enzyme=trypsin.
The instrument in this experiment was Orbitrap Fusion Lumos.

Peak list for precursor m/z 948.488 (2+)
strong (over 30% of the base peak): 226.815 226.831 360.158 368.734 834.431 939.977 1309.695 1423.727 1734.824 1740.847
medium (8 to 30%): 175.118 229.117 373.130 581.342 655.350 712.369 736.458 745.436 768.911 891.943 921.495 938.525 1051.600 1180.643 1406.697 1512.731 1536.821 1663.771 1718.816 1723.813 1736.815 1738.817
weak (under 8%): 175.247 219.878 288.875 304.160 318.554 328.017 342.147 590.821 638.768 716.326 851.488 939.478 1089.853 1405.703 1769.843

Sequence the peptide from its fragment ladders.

The uncharged mass of the precursor at m/z 948.488 (2+) is 1894.961 Da.

y series, reading in from the C-terminus, initial value water plus a proton (19.018):
y1 175.118: +156.100 = R
y2 304.160: +129.042 = E
y3 736.458: +432.298 = K(+304.21)
y4 851.488: +115.030 = D
y5 938.525: +87.037 = S
y6 1051.600: +113.075 = L/I
y7 1180.643: +129.043 = E
y8 1309.695: +129.052 = E
y9 1423.727: +114.032 = N
y10 1536.821: +113.094 = L/I
Beyond the last y ion, up to the whole peptide (MH+): 359.15 = a gap, not read here

b series read N-terminus first; origin at a proton (1.007):
b2 229.117: +228.110 = a gap that fits D + L/I, or E + V, or M + P (order open)
b3 360.158: +131.041 = M
b? 716.326: +356.168 = a gap, not read here

Reading, N- to C-terminus: {228.110}MLNEELSDK[+304.2071]ER (unresolved stretches are given as masses). Each L may be isoleucine.

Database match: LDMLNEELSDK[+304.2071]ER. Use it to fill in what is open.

The gap of 228.110 is LD, calculated 228.111.
Calculated mass 1894.963 Da; observed 1894.961 Da.

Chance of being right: 99%
Assignments: 834.431 = y(11)++; 1423.727 = y(9); 1309.695 = y(8); 360.158 = b(3); 939.977 = parent-NH3++; 938.525 = y(5); 1180.643 = y(7); 229.117 = b(2); 736.458 = y(3); 891.943 = y(12)++; 1051.600 = y(6); 655.350 = y(8)++; 768.911 = y(10)++; 921.495 = y(5)-NH3; 175.118 = y(1); 1536.821 = y(10); 712.369 = y(9)++; 1406.697 = y(9)-NH3; 304.160 = y(2); 590.821 = y(7)++; 342.147 = b(3)-H2O; 851.488 = y(4); 716.326 = b(6); 939.478 = parent-H2O++